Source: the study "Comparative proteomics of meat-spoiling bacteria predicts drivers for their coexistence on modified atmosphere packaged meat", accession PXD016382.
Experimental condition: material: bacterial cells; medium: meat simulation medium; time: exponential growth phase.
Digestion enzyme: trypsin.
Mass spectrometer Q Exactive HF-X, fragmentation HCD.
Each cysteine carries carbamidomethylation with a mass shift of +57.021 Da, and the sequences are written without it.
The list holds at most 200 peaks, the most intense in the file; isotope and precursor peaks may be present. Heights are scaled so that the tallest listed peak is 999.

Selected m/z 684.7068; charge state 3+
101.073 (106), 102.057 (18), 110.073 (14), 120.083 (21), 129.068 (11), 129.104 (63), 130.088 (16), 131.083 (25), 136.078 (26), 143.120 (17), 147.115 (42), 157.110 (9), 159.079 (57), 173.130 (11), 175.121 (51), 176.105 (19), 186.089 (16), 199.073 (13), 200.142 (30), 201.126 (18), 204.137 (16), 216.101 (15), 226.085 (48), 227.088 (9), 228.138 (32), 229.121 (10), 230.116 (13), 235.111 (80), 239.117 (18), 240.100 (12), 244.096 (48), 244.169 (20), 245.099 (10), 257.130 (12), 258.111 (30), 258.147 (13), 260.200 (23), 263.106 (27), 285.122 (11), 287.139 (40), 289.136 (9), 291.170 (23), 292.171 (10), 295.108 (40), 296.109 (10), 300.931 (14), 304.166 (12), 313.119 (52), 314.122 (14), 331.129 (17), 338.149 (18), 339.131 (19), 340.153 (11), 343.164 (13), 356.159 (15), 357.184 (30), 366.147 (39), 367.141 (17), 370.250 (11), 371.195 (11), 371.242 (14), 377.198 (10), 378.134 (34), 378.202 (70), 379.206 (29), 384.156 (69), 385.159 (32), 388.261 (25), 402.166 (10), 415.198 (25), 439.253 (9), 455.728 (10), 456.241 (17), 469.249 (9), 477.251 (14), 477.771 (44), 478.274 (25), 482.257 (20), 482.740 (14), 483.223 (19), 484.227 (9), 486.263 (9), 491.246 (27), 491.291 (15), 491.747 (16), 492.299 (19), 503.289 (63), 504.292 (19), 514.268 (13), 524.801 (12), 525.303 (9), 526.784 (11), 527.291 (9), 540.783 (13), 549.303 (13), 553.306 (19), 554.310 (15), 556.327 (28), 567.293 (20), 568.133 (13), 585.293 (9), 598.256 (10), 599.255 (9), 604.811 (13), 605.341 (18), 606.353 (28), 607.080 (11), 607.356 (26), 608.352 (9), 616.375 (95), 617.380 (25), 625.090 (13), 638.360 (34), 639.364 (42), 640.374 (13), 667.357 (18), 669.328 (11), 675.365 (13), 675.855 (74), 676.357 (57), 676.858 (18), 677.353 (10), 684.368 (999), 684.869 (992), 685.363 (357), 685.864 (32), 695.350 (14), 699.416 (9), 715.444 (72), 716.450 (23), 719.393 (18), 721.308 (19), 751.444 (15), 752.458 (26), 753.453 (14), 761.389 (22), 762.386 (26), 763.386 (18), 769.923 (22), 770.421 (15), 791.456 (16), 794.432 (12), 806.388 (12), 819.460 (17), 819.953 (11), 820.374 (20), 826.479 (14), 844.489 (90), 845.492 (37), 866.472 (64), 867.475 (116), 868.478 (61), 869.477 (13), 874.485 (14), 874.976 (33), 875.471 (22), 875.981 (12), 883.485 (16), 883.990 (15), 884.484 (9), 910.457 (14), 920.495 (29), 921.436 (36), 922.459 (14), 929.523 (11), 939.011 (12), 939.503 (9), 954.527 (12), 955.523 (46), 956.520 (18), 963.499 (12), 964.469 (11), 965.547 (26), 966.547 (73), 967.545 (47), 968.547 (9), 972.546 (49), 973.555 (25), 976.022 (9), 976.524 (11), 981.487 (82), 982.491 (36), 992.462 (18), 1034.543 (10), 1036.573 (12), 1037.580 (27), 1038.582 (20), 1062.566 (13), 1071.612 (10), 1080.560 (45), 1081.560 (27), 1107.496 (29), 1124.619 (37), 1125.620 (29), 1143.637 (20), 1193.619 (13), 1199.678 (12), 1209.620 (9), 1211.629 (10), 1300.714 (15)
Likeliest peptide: TGQQVTHTGAVQEVLDQLK (prob. 0.99)
Chemical formula: C87H146N26O31; Theoretical neutral mass: 2051.0647 Da; Mass error: +16.5 ppm; Backbone bonds with an ion: 17 of 18; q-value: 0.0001; Protein: Beta-lactamase-related domain-containing protein (CKN69_05765, A0A7Z8CYU7); Location: 183-201; Taxon: Carnobacterium divergens; Neutral mass: 2051.099 Da; Stretches of unproven order: H7-T8
Peak identities: Imm-Q = 101.073; Imm-E = 102.057; Imm-H = 110.073; y1-H2O = 129.104; y1-NH3 = 130.088; a2 = 131.083; y1 = 147.115; b2 = 159.079; int. GAV = 228.138; int. TGA = 230.116; y2 = 260.200; b3 = 287.139; int. VQE = 357.184; y3-H2O = 370.250; y3 = 388.261; b4 = 415.198; b9++ = 455.728; y8-H2O++ = 477.771; y8-H2O++ isotope = 478.274; y4-NH3 = 486.263; b10++ = 491.246; b10++ isotope = 491.747; y4 = 503.289; y4 isotope = 504.292; b5 = 514.268; b11++ = 540.783; b12++ = 604.811; y5 = 616.375; y5 isotope = 617.380; y6 = 715.444; y6 isotope = 716.450; y13++ = 719.393; y14++ = 769.923; y14++ isotope = 770.421; y15++ = 819.460; y7-H2O = 826.479; y7 = 844.489; y7 isotope = 845.492; y16-H2O++ = 874.485; y16-NH3++ = 874.976; y16-NH3++ isotope = 875.471; y16-NH3++ 2nd isotope = 875.981; y16++ = 883.485; y16++ isotope = 883.990; y16++ 2nd isotope = 884.484; b9 = 910.457; y17-NH3++ = 939.011; y8-NH3 = 955.523; y8-NH3 isotope = 956.520; b10-NH3 = 964.469; y8 = 972.546; y8 isotope = 973.555; y18++ = 976.022; y18++ isotope = 976.524; b10 = 981.487; b10 isotope = 982.491; y9 = 1071.612; b11 = 1080.560; b11 isotope = 1081.560; y11 = 1199.678